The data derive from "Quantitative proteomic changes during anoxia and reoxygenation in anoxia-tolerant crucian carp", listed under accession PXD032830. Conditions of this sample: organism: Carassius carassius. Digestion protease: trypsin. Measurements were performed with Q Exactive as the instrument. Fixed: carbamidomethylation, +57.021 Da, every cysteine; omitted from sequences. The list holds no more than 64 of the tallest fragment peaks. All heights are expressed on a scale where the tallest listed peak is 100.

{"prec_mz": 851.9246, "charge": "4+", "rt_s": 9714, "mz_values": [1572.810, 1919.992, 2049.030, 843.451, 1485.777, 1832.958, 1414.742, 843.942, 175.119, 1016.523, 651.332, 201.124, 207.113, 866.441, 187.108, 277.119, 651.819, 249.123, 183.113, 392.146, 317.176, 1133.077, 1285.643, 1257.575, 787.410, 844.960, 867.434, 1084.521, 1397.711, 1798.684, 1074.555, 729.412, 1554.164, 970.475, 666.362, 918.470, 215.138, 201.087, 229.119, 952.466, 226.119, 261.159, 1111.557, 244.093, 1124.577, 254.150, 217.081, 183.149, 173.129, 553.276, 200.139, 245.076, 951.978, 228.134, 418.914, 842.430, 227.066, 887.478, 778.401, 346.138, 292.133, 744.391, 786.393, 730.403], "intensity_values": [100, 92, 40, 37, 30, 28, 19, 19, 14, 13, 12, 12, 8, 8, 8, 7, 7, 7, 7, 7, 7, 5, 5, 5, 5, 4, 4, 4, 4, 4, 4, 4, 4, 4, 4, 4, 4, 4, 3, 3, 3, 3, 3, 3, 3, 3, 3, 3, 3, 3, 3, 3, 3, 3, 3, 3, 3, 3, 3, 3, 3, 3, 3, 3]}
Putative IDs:
1) LKGFGYAEFEDVESFLSALSLNEENLGNRR, probability 0.90
Calculated monoisotopic mass: 3403.6684 Da | Precursor mass error: +0.2 ppm | Matched intensity: 76% | Backbone bonds with an ion: 13 of 29 | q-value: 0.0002 | Residues the ladder does not order: L1-Y6, A7-E8, F9-D11, S20-E24, N25-R29
Ion assignments: 173.129 -> internal LS-CO, 175.119 -> y1, 183.113 -> internal LS-H2O, 200.139 -> internal LN-CO, 201.087 -> internal AE, 201.124 -> internal LS, 217.081 -> internal ES, 227.066 -> internal ED-H2O, 228.134 -> internal LN, 229.119 -> internal VE, 244.093 -> internal NE, 245.076 -> internal ED, 249.123 -> internal EF-CO, 261.159 -> internal FL, 277.119 -> internal EF, 392.146 -> internal FED, 651.332 -> y11++, 666.362 -> b6, 729.412 -> y6, 778.401 -> y14-NH3++, 843.451 -> y15++, 866.441 -> b8, 970.475 -> y8-NH3, 1074.555 -> y19++, 1084.521 -> y9-NH3, 1257.575 -> b11, 1397.711 -> y12-NH3, 1414.742 -> y12, 1485.777 -> y13, 1572.810 -> y14, 1832.958 -> y16, 1919.992 -> y17, 2049.030 -> y18